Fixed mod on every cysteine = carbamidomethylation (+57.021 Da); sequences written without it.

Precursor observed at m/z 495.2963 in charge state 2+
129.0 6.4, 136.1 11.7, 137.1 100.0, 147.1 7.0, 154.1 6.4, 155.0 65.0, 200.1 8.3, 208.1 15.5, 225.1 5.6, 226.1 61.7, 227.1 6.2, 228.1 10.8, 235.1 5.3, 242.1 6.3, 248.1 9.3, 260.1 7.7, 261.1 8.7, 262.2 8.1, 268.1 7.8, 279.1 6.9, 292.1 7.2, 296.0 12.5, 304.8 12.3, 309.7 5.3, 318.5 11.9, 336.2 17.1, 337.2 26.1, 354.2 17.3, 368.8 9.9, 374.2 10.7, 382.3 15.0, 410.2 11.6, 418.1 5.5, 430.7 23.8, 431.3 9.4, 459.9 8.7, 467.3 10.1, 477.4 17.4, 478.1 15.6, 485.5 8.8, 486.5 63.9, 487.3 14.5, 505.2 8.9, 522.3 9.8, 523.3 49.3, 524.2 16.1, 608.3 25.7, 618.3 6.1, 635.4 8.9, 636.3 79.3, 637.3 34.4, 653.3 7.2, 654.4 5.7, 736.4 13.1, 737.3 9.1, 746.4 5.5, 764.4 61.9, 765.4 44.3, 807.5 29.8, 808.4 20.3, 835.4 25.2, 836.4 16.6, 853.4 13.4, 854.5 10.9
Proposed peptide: K[Label:13C(6)15N(2)]TNK[Label:13C(6)15N(2)]FEAK[Label:13C(6)15N(2)]
Confidence: very likely
Mods: a heavy SILAC label on K1, a heavy SILAC label on K4 and a heavy SILAC label on K8; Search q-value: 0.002; Taxon: Saccharomyces cerevisiae; Precursor neutral mass: 988.578 Da; Residues whose order the peaks leave open: T2-F5
Ion assignments: 137.1 is y1-H2O, 155.0 is y1, 208.1 is y2-H2O, 226.1 is y2, 337.2 is y3-H2O, 486.5 is prec-H2O(2+), 618.3 is b5-NH3, 635.4 is b5, 736.4 is a6, 746.4 is b6-H2O, 764.4 is b6, 807.5 is a7, 835.4 is b7, 853.4 is y7

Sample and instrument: Sampled organism(s): Saccharomyces cerevisiae. Sample conditions: material: chromatin fraction. The enzyme used for digestion was trypsin. Setup: Orbitrap Fusion, HCD. Expect fragment mass errors of up to 0.5 m/z.